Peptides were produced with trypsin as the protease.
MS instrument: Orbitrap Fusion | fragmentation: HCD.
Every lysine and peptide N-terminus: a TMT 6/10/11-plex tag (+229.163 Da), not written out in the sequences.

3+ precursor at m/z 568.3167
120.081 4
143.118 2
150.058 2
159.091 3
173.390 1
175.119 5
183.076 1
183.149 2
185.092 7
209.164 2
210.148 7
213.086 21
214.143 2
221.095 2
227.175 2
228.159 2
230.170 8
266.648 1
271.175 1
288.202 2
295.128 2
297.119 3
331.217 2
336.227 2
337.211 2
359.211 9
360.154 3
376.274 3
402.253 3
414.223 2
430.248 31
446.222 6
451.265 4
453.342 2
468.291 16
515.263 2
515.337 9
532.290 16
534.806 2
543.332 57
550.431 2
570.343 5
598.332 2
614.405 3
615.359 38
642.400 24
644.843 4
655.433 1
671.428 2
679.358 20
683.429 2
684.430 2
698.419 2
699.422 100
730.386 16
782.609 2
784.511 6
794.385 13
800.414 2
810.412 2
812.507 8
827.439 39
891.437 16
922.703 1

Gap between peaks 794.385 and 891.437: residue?
The distance between the peaks is 97.052, which fits the residue mass of proline (P), 97.053.

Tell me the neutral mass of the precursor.
That works out to 1701.928 Da: (m/z − 1.00728) × 3.

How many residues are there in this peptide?
Peptide length = 13 residues.

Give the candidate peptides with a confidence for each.
1. EALVGIPDFPM[Oxidation]LR, probability 99%

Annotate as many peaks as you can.
120.08 [immonium F], 175.12 [y1], 185.09 [internal-PD-CO], 213.09 [internal-PD], 230.17 [cleaved tag], 266.65 [y4 2+], 271.18 [y2-NH3], 288.20 [y2], 331.22 [a1], 359.21 [b1], 360.15 [internal-PDF], 402.25 [a2], 414.22 [y7-CH4SO 2+], 430.25 [b2], 446.22 [y7 2+], 468.29 [y4-CH4SO], 515.26 [y4-NH3], 515.34 [a3], 532.29 [y4], 543.33 [b3], 614.41 [a4], 615.36 [y5-CH4SO], 642.40 [b4], 671.43 [a5], 679.36 [y5], 699.42 [b5], 730.39 [y6-CH4SO], 784.51 [a6], 794.39 [y6], 812.51 [b6], 827.44 [y7-CH4SO], 891.44 [y7]

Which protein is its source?
RH17287p (Dmel\CG9360, Q9VYU9), residues 207 to 219.

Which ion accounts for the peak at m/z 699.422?
Peak at m/z 699.422, assigned b5: the first 5 residues (EALVG), charge 1+.

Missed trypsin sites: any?
Zero missed sites.